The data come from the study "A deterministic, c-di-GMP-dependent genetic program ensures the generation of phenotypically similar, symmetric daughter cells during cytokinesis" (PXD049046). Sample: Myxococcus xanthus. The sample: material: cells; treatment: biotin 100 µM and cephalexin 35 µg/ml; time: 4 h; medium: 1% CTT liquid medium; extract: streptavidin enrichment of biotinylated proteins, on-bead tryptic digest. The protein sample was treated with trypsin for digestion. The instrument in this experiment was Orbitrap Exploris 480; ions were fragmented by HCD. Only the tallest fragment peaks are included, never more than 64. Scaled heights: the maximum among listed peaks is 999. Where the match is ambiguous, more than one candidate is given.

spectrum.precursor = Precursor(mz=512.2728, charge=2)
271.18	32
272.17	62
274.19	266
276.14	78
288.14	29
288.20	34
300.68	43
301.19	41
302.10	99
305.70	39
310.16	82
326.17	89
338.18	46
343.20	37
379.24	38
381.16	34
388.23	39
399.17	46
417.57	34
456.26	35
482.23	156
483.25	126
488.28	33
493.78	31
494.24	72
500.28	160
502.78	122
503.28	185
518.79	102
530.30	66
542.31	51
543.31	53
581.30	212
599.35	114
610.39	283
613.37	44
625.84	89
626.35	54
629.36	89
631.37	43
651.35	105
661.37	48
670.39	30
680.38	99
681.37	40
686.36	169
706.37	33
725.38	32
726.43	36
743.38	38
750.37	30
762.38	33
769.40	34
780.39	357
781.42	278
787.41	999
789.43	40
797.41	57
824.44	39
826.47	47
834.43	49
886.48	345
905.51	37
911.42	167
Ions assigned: y2+ +VR at 274.19, y4+ +PE at 500.28, y5+ +W at 686.36, y6+ +T at 787.41, y7+ +V at 886.48, b3+ +HVT at 338.18, y6-H2O+ at 769.40, internal PEV at 326.17
Candidate sequences:
* HVTWPEVR: 99%
Modified residues: none | Molecular formula: C47H70N14O12 | Intensity explained: 33% | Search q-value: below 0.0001 | From protein: Iron-containing redox enzyme family protein (HNV28_09550, A0A7Y4IG14) | Neutral mass: 1022.531 Da | Residues whose order the peaks leave open: P5-E6, V7-R8